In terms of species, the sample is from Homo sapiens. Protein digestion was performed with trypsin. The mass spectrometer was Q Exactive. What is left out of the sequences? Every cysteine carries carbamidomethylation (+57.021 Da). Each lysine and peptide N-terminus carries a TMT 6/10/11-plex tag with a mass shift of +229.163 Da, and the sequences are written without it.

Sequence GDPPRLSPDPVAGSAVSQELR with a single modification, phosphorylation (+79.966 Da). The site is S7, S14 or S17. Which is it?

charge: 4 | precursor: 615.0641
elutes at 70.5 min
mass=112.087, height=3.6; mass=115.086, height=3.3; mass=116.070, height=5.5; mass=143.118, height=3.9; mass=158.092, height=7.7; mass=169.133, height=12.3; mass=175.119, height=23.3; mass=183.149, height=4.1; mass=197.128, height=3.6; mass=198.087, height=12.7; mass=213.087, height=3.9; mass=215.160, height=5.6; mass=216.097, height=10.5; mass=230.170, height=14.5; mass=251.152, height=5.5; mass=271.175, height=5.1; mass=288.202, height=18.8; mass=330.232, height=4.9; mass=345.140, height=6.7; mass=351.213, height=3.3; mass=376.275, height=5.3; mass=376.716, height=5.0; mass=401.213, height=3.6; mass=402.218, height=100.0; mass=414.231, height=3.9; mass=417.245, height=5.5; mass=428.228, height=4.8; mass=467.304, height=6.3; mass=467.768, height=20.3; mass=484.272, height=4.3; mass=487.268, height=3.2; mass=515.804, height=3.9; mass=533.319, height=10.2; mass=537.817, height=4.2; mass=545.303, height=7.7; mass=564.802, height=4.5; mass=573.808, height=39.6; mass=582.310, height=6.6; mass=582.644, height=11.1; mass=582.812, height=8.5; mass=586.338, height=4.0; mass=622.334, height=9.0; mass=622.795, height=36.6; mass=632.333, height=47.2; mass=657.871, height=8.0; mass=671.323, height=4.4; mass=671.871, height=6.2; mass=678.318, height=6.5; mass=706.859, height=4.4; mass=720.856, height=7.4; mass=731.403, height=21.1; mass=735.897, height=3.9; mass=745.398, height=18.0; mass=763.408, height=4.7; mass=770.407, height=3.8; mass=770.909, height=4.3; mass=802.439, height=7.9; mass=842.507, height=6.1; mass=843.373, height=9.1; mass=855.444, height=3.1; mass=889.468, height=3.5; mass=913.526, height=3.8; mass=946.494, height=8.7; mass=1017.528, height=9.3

For b9(2+) at 622.795, y9 at 946.494 and y10 at 1017.528, S7 gives a match and placement on S14 gives none. It is S7, and not S17, that fits b9(2+) at 622.795, y5 at 632.333 and y6 at 731.403. The site is S7: GDPPRLS[+79.9663]PDPVAGSAVSQELR.

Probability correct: 0.99
Annotation:
  402.218 b2
  632.333 y5
  573.808 b9-H3PO4(2+)
  622.795 b9(2+)
  175.119 y1
  731.403 y6
  467.768 b7-H3PO4(2+)
  288.202 y2
  230.170 tag ion
  198.087 internal SQ-H2O
  169.133 internal PV-CO
  216.097 internal SQ
  1017.528 y10
  622.334 b10-H3PO4(2+)
  946.494 y9
  802.439 y7
  158.092 y1-NH3
  545.303 y4
  720.856 b11(2+)
  345.140 internal SQE
  671.871 b11-H3PO4(2+)
  417.245 y3
  271.175 y2-NH3
  376.716 b5(2+)
  671.323 b10(2+)
  735.897 b13-H3PO4(2+)
  213.087 internal DP
  112.087 Imm-R-NH3
  197.128 internal PV
  889.468 y8
  351.213 internal PPR